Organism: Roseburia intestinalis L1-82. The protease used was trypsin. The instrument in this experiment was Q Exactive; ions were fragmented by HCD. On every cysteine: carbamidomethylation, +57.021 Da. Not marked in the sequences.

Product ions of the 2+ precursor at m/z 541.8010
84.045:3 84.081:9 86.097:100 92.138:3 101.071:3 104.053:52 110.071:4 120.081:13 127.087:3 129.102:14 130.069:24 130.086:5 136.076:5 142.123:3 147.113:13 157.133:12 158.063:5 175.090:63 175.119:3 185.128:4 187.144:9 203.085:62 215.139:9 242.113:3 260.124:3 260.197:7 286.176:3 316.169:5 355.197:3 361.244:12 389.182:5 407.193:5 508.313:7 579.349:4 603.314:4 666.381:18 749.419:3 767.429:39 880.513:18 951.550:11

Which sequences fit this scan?
MAITSAFTLK, probability 99%

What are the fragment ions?
  86.097 immonium L/I
  175.090 a2
  203.085 b2
  104.053 immonium M
  767.429 y7
  666.381 y6
  880.513 y8
  129.102 y1-H2O
  120.081 immonium F
  147.113 y1
  157.133 int(AI-CO)
  361.244 y3
  951.550 y9
  84.081 immonium K-NH3
  215.139 int(IT)
  187.144 int(IT-CO)
  260.197 y2
  508.313 y4
  407.193 int(TSAF)
  316.169 b3
  130.086 y1-NH3
  185.128 int(AI)
  579.349 y5
  242.113 int(TSA-H2O)
  260.124 int(TSA)
  749.419 y7-H2O
  286.176 int(AIT)

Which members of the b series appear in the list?
b2 and b3.